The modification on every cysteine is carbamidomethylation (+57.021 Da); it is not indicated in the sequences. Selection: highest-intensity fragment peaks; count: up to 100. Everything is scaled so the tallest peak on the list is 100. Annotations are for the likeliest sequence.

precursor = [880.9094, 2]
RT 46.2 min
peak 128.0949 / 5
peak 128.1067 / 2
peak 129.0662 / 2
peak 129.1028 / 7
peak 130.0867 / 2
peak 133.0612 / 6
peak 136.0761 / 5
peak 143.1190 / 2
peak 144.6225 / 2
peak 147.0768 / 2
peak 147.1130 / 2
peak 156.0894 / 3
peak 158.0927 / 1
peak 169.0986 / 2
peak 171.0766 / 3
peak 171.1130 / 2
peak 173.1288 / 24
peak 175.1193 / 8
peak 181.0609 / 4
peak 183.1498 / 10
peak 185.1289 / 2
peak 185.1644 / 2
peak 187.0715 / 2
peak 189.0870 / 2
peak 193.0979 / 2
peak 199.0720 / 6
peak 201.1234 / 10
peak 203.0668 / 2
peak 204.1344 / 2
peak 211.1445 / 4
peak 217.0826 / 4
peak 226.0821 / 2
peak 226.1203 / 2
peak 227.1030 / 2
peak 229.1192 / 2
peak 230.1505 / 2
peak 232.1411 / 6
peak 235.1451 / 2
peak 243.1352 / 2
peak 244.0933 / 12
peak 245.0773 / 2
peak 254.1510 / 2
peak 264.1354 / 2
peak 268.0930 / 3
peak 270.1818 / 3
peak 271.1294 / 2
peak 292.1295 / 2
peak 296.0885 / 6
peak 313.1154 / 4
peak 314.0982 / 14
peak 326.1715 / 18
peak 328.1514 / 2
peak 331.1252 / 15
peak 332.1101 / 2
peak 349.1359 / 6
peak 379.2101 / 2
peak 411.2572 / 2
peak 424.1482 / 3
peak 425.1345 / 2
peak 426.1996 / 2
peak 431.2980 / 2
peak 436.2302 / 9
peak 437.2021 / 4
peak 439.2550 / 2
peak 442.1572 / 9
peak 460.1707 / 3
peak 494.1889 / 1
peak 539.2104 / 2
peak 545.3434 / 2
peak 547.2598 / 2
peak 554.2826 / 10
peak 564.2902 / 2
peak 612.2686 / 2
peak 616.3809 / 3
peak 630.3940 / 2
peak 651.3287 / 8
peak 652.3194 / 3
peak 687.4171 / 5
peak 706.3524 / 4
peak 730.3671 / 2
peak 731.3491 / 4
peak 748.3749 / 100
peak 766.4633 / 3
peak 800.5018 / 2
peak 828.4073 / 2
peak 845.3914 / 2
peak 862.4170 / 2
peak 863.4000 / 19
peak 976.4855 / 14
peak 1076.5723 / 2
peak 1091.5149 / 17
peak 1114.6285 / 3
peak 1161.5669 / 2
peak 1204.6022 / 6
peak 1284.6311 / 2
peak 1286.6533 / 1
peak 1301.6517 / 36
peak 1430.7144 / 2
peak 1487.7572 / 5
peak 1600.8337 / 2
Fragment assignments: 175.12 = y1, 232.14 = y2, 379.21 = y3, 436.23 = y4, 564.29 = y5, 651.33 = y6, 748.37 = y7, 863.40 = y8, 976.49 = y9, 1091.51 = y10, 1204.60 = y11, 1301.65 = y12, 217.08 = b2, 332.11 = b3, 460.17 = b4, 158.09 = y1-NH3, 547.26 = y5-NH3, 730.37 = y7-H2O, 731.35 = y7-NH3, 845.39 = y8-H2O, 1284.63 = y12-NH3, 706.35 = y13-H2O++, 199.07 = b2-H2O, 314.10 = b3-H2O, 442.16 = b4-H2O, 539.21 = b5-H2O, 189.09 = a2, 183.15 = internal PL-CO, 201.12 = internal LD-CO, 203.07 = internal SD, 211.14 = internal PL, 226.12 = internal QP, 229.12 = internal LD, 244.09 = internal DQ, 313.12 = internal SDQ-H2O, 326.17 = internal PLD, 331.13 = internal SDQ, 439.26 = internal PLDL, 554.28 = internal PLDLD
Match: ESDQPLDLDPSQGFGR, very high
Modified residues: none
Intensity explained: 67%
Bonds covered: 14 of 15
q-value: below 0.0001
Source protein: ATP-dependent Clp protease ATP-binding subunit (OGH68_25595, A0ABY6IF90)
Taxon: Streptomyces peucetius
Measured neutral mass: 1759.804 Da

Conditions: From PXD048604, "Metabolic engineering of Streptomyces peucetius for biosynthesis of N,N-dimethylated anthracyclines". The sample derives from Streptomyces peucetius subsp. caesius. Digestion enzyme: trypsin. Instrument: Q Exactive HF; fragmentation: HCD.